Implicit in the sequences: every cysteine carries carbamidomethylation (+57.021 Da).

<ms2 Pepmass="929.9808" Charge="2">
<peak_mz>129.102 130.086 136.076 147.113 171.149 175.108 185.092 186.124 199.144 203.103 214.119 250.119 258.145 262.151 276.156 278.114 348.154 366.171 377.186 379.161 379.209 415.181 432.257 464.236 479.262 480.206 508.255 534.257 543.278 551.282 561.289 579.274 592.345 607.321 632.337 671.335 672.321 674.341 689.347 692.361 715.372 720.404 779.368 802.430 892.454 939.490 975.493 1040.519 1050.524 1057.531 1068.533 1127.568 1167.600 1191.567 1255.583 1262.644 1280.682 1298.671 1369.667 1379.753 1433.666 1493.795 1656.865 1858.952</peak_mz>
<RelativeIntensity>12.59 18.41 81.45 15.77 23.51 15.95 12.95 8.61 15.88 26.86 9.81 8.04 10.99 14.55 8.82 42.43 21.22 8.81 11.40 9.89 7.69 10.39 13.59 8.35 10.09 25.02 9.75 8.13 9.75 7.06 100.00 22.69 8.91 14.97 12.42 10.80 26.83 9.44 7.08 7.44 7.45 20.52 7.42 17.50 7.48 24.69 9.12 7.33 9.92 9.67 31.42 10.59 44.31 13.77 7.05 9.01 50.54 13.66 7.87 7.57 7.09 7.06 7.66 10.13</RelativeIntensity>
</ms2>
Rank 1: TTYNVLVEHLQPSTEK [very high, 99%]
Elemental formula: C82H131N21O28
Calculated mass: 1857.9472 Da
Intensity explained: 77%
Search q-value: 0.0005
Neutral mass: 1857.947 Da
Assignments: y1-H2O at 129.10, y1-NH3 at 130.09, immonium Y at 136.08, y1 at 147.11, a2 at 175.11, b2-H2O at 185.09, int NV-CO at 186.12, b2 at 203.10, int NV at 214.12, int YN-CO at 250.12, y2-H2O at 258.15, y2 at 276.16, int YN at 278.11, b3-H2O at 348.15, int TYN at 379.16, int HLQ at 379.21, int PSTE at 415.18, y4 at 464.24, int LVEH at 479.26, b4 at 480.21, int EHLQ at 508.26, y5-H2O at 543.28, a5 at 551.28, y5 at 561.29, b5 at 579.27, y11-NH3^2 at 632.34, y6-H2O at 671.34, y6-NH3 at 672.32, y6 at 689.35, b6 at 692.36, y7 at 802.43, y8 at 939.49, y9-H2O at 1050.52, b9 at 1057.53, y9 at 1068.53, y10 at 1167.60, y11 at 1280.68, b11 at 1298.67, y12 at 1379.75, y13 at 1493.80, y14 at 1656.87, precursor at 1858.95

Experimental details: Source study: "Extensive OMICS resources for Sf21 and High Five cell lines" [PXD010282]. Species listed for the study: Spodoptera frugiperda and Trichoplusia ni. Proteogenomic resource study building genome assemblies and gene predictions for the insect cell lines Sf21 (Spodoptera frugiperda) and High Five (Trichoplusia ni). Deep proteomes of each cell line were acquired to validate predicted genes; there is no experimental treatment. The sample: strain: Sf21; material: cells; extract: tryptic peptides, high pH reversed-phase prefractionated; method: MaxQuant Andromeda peak list, HCD FTMS. The proteins were cleaved with trypsin. Fragments with a clear isotope pattern were recalculated as singly charged ions.